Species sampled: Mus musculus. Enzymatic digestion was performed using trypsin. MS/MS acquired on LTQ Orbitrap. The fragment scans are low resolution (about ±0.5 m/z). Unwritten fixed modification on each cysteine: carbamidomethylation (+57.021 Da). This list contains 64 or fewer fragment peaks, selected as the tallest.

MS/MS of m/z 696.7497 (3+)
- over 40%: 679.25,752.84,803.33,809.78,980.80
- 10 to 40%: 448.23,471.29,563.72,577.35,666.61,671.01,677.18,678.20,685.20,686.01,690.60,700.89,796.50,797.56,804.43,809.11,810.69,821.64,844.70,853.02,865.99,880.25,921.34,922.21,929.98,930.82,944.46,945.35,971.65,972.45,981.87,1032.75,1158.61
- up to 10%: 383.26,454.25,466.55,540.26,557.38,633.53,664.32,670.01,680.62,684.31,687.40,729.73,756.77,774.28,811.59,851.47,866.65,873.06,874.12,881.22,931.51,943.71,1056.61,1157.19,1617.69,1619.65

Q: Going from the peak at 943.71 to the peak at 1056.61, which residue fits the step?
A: Between the peaks lies a gap of 112.90, matching leucine or isoleucine (L/I), for which the residue mass is 113.08.

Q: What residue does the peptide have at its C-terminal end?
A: K, that is, lysine.

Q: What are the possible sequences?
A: KTQIPEVFLTKILESTLK
Estimated probability: 99%

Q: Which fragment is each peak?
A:
y(4) 448.23
b(4)-NH3 454.25
y(8) 2+ 466.55
b(4) 471.29
y(5) 577.35
y(12)-H2O 2+ 687.40
y(6) 690.60
b(13) 2+ 756.77
b(7) 796.50
b(7) isotope 797.56
y(7) 803.33
y(7) isotope 804.43
y(14) 2+ 809.78
y(15) 2+ 865.99
y(16) 2+ 929.98
y(8) 931.51
b(8) 943.71
b(17) 2+ or y(17)-H2O 2+ 971.65
y(17) 2+ 980.80
y(9) 1032.75
b(9) 1056.61

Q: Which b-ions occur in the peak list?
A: b4, b7, b8, b9 and b13.